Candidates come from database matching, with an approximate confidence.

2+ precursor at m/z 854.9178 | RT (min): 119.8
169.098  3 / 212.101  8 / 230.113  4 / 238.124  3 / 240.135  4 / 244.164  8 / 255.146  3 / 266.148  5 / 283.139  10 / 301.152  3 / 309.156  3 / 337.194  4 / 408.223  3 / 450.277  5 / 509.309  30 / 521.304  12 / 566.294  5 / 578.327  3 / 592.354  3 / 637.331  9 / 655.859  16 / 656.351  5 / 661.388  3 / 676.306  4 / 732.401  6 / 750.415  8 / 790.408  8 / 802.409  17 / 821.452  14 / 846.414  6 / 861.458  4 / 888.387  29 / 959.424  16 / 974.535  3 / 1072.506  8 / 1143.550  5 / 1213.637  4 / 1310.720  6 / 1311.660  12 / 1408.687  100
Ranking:
1. AASAPPAALAPDS(+79.97)PPAPK (99%)
Chemical formula: C73H118N19O26P; Mass error: -1.3 ppm; Backbone bonds with an ion: 9 of 17; Precursor neutral mass: 1707.821 Da; Order not fixed by the main ion series: A1-S3, P5-A7, P11-D12, P14-A16, P17-K18
Ion assignments: 169.098 is internal-AP | 212.101 is b(3)-H2O | 230.113 is b(3) | 240.135 is internal-PAA | 244.164 is y(2) | 266.148 is internal-APP | 283.139 is b(4)-H2O | 301.152 is b(4) | 509.309 is y(5) | 566.294 is b(7) | 578.327 is y(6)-H3PO4 | 637.331 is b(8) | 655.859 is y(14)-H3PO4++ | 676.306 is y(6) | 732.401 is b(9)-H2O | 750.415 is b(9) | 790.408 is y(8)-H3PO4 | 821.452 is b(10) | 846.414 is prec-NH3++ | 888.387 is y(8) | 959.424 is y(9) | 974.535 is y(10)-H3PO4 | 1072.506 is y(10) | 1143.550 is y(11) | 1310.720 is y(14)-H3PO4 | 1408.687 is y(14)

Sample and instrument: Conditions of this sample: organism: Hordeum vulgare; material: seed embryo; extract: phosphopeptide enrichment (HAMMOC). Protease used: trypsin. Spectra were acquired on TripleTOF 5600.